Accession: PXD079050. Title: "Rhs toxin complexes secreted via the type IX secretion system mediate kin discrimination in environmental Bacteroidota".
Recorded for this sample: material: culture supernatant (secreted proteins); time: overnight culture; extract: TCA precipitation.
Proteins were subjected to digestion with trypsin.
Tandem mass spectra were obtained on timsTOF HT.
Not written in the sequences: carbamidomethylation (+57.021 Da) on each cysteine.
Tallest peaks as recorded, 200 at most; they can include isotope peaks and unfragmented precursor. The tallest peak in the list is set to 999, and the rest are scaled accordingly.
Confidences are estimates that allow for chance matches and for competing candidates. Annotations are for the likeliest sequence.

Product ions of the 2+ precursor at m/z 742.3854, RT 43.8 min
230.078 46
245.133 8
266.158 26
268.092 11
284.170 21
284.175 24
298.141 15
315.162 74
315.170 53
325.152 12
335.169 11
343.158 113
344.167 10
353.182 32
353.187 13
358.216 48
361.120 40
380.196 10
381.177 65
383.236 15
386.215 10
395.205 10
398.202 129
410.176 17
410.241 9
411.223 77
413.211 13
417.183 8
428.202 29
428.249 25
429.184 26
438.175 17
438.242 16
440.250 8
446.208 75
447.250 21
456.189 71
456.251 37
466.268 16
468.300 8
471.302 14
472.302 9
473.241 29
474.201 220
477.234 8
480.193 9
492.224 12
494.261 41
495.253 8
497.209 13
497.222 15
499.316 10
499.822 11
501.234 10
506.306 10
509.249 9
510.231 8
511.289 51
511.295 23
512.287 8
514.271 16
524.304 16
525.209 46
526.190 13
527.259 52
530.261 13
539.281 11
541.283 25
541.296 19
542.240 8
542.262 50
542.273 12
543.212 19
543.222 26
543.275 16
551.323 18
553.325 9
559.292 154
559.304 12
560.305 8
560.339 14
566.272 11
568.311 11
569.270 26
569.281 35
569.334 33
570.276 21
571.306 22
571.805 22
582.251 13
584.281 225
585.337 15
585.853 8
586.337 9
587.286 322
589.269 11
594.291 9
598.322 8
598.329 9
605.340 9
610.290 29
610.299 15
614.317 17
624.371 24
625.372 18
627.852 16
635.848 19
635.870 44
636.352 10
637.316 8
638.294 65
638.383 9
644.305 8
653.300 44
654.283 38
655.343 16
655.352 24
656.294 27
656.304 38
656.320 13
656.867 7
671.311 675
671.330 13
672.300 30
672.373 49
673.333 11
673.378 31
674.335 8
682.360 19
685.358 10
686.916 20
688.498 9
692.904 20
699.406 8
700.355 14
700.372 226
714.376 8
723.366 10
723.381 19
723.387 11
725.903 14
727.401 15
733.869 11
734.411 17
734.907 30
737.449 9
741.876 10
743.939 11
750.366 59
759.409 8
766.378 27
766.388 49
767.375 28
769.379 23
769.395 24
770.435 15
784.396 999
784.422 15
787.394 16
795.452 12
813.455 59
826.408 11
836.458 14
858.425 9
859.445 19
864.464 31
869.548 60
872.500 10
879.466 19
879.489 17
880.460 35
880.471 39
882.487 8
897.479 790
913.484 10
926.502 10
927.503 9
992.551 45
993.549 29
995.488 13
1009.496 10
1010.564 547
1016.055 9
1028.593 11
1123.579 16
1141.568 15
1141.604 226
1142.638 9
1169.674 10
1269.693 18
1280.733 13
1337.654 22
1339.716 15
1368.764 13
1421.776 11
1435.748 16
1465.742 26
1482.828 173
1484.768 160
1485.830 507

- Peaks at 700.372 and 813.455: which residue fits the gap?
  Here the gap is 113.083, a match for leucine or isoleucine (L/I) with its residue mass of 113.084.

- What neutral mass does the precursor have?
  1482.756 Da, the result of (m/z minus 1.00728) times 2.

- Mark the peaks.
  284.170 y2 +HK | 413.211 y3 +E | 527.259 y4 +N | 584.281 y5 +G | 671.311 y6 +S | 784.396 y7 +L | 897.479 y8 +I | 1010.564 y9 +L | 1141.604 y10 +M | 571.306 y10++ | 627.852 y11++ +L | 685.358 y12++ +D | 230.078 b3 +GGD | 343.158 b4 +L | 474.201 b5 +M | 587.286 b6 +L | 700.372 b7 +I | 813.455 b8 +L | 1337.654 b13 | 395.205 y3-H2O | 509.249 y4-H2O | 510.231 y4-NH3 | 566.272 y5-H2O | 653.300 y6-H2O | 654.283 y6-NH3 | 766.388 y7-H2O | 767.375 y7-NH3 | 879.466 y8-H2O | 880.460 y8-NH3 | 992.551 y9-H2O | 325.152 b4-H2O | 456.189 b5-H2O | 569.270 b6-H2O | 682.360 b7-H2O | 795.452 b8-H2O | 315.170 a4 | 446.208 a5 | 559.292 a6 | 672.373 a7 | 733.869 precursor-NH3++ | 245.133 internal LM | 358.216 internal LML | 417.183 internal GDLM | 438.175 internal GNEH | 471.302 internal LMLI | 473.241 internal DLML | 472.302 internal LMLI iso1 | 571.805 y10++ iso1 | 673.378 a7 iso1 | 993.549 y9-H2O iso1

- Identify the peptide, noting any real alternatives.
  #1 GGDLMLILSGNEHK [99%]

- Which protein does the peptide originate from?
  Aspartate--tRNA ligase (aspS, A0A3M7L5V3), residues 384 to 397.

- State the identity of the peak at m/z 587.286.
  The peak at m/z 587.286 comes from b6, that is, the first 6 residues (GGDLML), charge 1+.

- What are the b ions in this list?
  b3, b4, b5, b6, b7, b8 and b13.

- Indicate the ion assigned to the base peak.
  m/z 784.396 is labelled y7, which refers to the last 7 residues (LSGNEHK), charge 1+.